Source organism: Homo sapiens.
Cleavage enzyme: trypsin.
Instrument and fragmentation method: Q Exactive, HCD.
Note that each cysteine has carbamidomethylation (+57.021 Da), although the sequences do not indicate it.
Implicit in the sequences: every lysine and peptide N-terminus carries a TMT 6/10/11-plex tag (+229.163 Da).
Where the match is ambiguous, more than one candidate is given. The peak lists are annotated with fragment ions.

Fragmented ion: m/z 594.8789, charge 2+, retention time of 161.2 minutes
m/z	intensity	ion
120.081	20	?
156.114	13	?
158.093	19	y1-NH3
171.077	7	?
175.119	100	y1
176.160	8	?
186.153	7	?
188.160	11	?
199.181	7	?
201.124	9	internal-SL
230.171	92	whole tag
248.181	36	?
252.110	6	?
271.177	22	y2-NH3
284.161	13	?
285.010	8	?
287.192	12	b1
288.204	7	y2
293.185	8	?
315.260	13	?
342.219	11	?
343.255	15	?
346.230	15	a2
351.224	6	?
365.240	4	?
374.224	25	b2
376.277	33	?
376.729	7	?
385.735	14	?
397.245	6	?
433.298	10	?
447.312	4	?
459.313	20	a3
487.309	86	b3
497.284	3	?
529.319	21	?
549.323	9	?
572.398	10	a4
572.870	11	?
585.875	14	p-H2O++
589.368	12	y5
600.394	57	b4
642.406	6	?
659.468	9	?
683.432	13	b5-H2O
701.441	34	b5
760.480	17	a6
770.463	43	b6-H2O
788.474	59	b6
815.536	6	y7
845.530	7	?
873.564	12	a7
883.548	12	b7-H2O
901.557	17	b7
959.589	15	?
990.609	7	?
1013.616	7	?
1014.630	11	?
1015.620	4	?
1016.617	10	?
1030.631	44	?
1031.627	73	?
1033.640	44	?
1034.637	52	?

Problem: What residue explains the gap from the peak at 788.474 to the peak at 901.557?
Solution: Observed 113.083, residue mass 113.084, matched to leucine or isoleucine (L/I).

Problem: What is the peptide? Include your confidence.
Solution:
#1 GSLITSLLR: very strong, 99%

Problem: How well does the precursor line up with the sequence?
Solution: Calculation gives m/z 594.8793, hence an error of -0.7 ppm.

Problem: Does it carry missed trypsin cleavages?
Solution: None.

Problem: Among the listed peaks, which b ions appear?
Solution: b1, b2, b3, b4, b5, b6 and b7.

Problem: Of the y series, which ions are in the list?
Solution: y1, y2, y5 and y7.